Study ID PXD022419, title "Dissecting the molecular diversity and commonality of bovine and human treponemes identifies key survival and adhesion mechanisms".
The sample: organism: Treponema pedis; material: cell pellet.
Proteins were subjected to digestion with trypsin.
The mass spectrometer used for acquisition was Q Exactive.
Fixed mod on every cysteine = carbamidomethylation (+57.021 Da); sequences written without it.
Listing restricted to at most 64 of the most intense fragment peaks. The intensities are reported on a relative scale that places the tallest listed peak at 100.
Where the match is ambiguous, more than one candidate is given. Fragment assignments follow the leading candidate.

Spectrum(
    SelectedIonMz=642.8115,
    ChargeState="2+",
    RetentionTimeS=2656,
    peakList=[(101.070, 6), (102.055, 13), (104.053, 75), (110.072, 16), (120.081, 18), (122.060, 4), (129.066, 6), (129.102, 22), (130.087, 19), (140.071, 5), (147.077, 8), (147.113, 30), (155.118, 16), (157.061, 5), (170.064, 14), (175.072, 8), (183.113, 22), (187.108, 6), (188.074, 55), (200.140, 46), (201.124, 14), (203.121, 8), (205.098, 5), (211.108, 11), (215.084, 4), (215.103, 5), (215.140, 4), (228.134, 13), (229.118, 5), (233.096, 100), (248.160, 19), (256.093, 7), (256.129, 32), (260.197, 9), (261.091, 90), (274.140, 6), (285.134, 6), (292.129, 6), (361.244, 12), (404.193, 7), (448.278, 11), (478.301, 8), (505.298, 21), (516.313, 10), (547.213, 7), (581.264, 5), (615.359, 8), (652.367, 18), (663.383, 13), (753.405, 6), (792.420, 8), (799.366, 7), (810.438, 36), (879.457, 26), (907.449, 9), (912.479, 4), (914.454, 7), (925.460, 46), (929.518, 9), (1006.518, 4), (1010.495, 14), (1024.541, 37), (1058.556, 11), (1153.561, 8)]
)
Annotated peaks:
y1+ +K: 147.113
y2+ +T: 248.160
y3+ +L: 361.244
y4+ +S: 448.278
y5+ +G: 505.298
y6+ +F: 652.367
y8+ +GT: 810.438
y9+ +D: 925.460
y10+ +V: 1024.541
y11+ +E: 1153.561
b2+ +ME: 261.091
y1-H2O+: 129.102
y1-NH3+: 130.087
y8-H2O+: 792.420
y9-H2O+: 907.449
y10-H2O+: 1006.518
a2+: 233.096
int. SL-H2O: 183.113
int. VD-CO: 187.108
int. SL: 201.124
int. FG: 205.098
int. EV-H2O: 211.108
int. VD: 215.103
int. LT: 215.140
int. EV: 229.118
int. FGS: 292.129
immonium E: 102.055
immonium M: 104.053
immonium F: 120.081
Ranking: {"MEVDGTFGSLTK": 0.99}
Error: +1.3 ppm
Bond coverage: 10 of 11
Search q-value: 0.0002
Protein: Small ribosomal subunit protein uS2 (rpsB, S5ZWA0)
Neutral mass: 1283.608 Da